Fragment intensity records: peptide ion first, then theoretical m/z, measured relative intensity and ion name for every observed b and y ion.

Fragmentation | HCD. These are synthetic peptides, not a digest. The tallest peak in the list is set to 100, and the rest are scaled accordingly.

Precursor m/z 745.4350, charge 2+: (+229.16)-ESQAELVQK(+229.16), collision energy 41
359.213 48 b1
376.276 49 y1
446.245 25 b2
504.334 56 y2
574.303 46 b3
603.403 32 y3
645.341 36 b4
716.487 28 y4
774.383 100 b5
845.529 18 y5
887.467 71 b6
916.567 18 y6
986.536 42 b7
1044.625 5 y7
1114.594 15 b8
1131.657 16 y8

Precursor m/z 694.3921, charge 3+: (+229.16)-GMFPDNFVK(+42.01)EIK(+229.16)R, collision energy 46
175.119 54 y1
287.192 64 b1
323.234 7 y3(2+)
387.755 2 y4(2+)
418.232 100 b2
472.808 5 y5(2+)
522.342 4 y6(2+)
532.377 6 y2
565.301 95 b3
595.877 4 y7(2+)
645.461 8 y3
652.898 11 y8(2+)
662.353 2 b4
710.411 3 y9(2+)
758.938 9 y10(2+)
774.503 8 y4
777.380 53 b5
832.472 2 y11(2+)
891.423 42 b6
944.609 14 y5
1038.492 10 b7
1043.677 9 y6
1137.560 5 b8
1190.746 2 y7
1304.789 6 y8
1419.816 2 y9
1516.869 10 y10

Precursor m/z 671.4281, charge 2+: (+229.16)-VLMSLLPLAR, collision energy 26
175.119 54 y1
329.239 100 b1
442.323 48 b2
456.293 27 y4
569.377 16 y5
573.363 35 b3
660.395 16 b4
682.461 10 y6
769.493 32 y7
773.479 30 b5
886.563 91 b6
900.534 42 y8
1013.618 91 y9
1096.700 14 b8
1167.737 23 b9

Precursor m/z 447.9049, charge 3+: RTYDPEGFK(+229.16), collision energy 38
258.156 3 b2
262.176 3 y2(2+)
376.276 82 y1
421.219 11 b3
523.344 13 y2
536.246 100 b4
580.366 47 y3
633.299 15 b5
709.408 5 y4
762.342 4 b6
819.363 5 b7

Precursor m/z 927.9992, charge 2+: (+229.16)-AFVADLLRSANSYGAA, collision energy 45
161.092 5 y2
218.114 2 y3
301.207 100 b1
381.177 2 y4
448.276 68 b2
547.344 36 b3
618.381 15 b4
733.408 97 b5
846.492 29 b6
896.422 2 y9
959.576 7 b7
1009.506 2 y10
1122.590 17 y11
1237.617 2 y12
1308.654 2 y13
1407.723 2 y14
1554.791 2 y15

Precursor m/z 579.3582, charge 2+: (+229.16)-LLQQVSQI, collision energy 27
132.102 4 y1
260.160 25 y2
343.254 6 b1
347.193 31 y3
446.261 3 y4
456.338 18 b2
574.320 2 y5
584.397 38 b3
712.456 100 b4
811.524 92 b5
898.556 46 b6
1026.615 10 b7

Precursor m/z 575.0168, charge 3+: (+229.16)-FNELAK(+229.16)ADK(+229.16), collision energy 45
376.276 100 y1
377.239 18 b1
460.302 4 y4(2+)
491.282 30 b2
495.821 5 y5(2+)
552.363 7 y6(2+)
562.340 30 y3
581.355 7 b6(2+)
616.874 3 b7(2+)
620.324 52 b3
673.906 7 y8(2+)
674.387 12 b8(2+)
733.408 28 b4
804.445 23 b5
919.598 4 y4
990.635 5 y5

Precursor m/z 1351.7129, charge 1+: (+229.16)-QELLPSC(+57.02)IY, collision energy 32
358.229 10 b1
487.271 43 b2
600.355 92 b3
639.281 8 y5
713.440 100 b4
752.365 3 y6
810.492 3 b5
897.524 5 b6
1057.555 11 b7
1170.639 6 b8

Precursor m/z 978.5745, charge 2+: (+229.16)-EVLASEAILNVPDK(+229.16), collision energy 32
359.213 25 b1
376.276 60 y1
458.281 29 b2
491.303 2 y2
571.365 29 b3
588.355 100 y3
642.402 24 b4
687.424 14 y4
729.434 10 b5
801.467 15 y5
858.477 17 b6
914.551 16 y6
929.514 28 b7
1027.635 5 y7
1042.598 20 b8
1098.672 5 y8
1155.682 10 b9
1227.715 2 y9
1269.725 11 b10
1314.747 5 y10
1368.794 10 b11
1385.784 4 y11
1498.868 2 y12
1580.873 2 b13
1597.936 1 y13

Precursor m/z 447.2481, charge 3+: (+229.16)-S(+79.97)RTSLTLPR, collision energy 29
175.119 29 y1
243.655 3 y4(2+)
272.172 28 y2
277.138 25 b2(2+)
327.662 9 b3(2+)
371.178 10 b4(2+)
385.256 25 y3
397.169 8 b1
427.720 9 b5(2+)
472.288 24 y8(2+)
478.244 13 b6(2+)
486.303 100 y4
599.388 22 y5
686.420 23 y6
787.467 14 y7

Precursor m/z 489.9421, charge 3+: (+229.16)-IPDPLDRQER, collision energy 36
175.119 8 y1
294.664 10 y4(2+)
343.254 19 b1
352.178 1 y5(2+)
432.220 3 y3
457.246 100 y7(2+)
555.334 48 b3
563.286 4 y9(2+)

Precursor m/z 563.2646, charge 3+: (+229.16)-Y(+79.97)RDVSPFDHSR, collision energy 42
175.119 50 y1
200.109 2 y3(2+)
262.151 13 y2
315.154 12 b2(2+)
372.668 68 b3(2+)
379.683 12 y6(2+)
399.210 100 y3
422.202 6 b4(2+)
423.199 2 y7(2+)
465.718 12 b5(2+)
514.237 18 y4
587.778 10 b7(2+)
629.301 4 b2
645.292 62 b8(2+)
661.305 18 y5
713.821 3 b9(2+)
744.328 5 b3
758.358 31 y6
845.390 10 y7
944.458 8 y8
1289.577 3 b8

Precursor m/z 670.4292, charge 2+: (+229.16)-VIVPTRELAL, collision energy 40
132.102 5 y1
203.139 9 y2
329.239 68 b1
442.323 64 b2
448.300 9 b6(2+)
512.821 15 b7(2+)
541.391 100 b3
569.363 8 b8(2+)
604.882 10 b9(2+)
702.414 4 y6
739.492 13 b5
799.467 42 y7
898.536 34 y8
1011.620 43 y9

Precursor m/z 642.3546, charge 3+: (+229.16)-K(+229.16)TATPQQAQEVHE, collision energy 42
148.060 6 y1
285.119 100 y2
294.218 6 b1(2+)
344.742 13 b2(2+)
380.260 27 b3(2+)
384.188 9 y3
430.784 86 b4(2+)
479.310 2 b5(2+)
513.230 2 y4
543.340 69 b6(2+)
587.428 11 b1
607.369 75 b7(2+)
642.887 45 b8(2+)
688.476 6 b2
706.917 20 b9(2+)
712.326 2 y6
759.513 12 b3
771.438 9 b10(2+)
860.561 23 b4
1065.496 2 y9
1085.672 7 b6
1213.730 3 b7
1284.768 2 b8